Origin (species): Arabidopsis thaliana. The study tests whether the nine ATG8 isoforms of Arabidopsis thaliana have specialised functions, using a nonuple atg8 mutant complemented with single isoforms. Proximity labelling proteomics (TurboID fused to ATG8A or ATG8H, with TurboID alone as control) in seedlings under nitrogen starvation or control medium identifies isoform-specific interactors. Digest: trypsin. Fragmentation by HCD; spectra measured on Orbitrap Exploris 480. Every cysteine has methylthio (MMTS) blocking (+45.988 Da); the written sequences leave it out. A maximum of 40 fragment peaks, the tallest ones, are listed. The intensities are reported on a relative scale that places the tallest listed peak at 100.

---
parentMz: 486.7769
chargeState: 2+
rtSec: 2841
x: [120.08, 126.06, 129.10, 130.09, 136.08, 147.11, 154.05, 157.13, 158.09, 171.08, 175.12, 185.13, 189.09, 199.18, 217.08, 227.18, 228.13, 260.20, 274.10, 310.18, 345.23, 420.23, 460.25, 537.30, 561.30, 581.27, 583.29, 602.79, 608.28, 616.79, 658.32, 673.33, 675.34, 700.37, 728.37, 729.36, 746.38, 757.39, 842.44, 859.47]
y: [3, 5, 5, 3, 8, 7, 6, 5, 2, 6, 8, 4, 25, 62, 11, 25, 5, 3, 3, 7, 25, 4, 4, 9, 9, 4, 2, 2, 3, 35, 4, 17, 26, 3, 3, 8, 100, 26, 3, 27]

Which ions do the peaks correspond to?
* 157.13 = int. LA-CO
* 158.09 = y1-NH3
* 175.12 = y1
* 185.13 = int. LA
* 189.09 = int. TD-CO
* 199.18 = a2
* 217.08 = int. TD
* 227.18 = b2
* 274.10 = int. TDG
* 345.23 = y3
* 460.25 = y4
* 561.30 = y5
* 658.32 = y6-NH3
* 675.34 = y6
* 728.37 = y7-H2O
* 729.36 = y7-NH3
* 746.38 = y7
* 842.44 = y8-NH3
* 859.47 = y8

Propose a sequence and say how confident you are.
ILANTDGLR
Confidence: high

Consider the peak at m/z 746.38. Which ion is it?
The ion observed at m/z 746.38 is y7. It represents the last 7 residues (ANTDGLR), charge 1+.

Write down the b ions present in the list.
b2.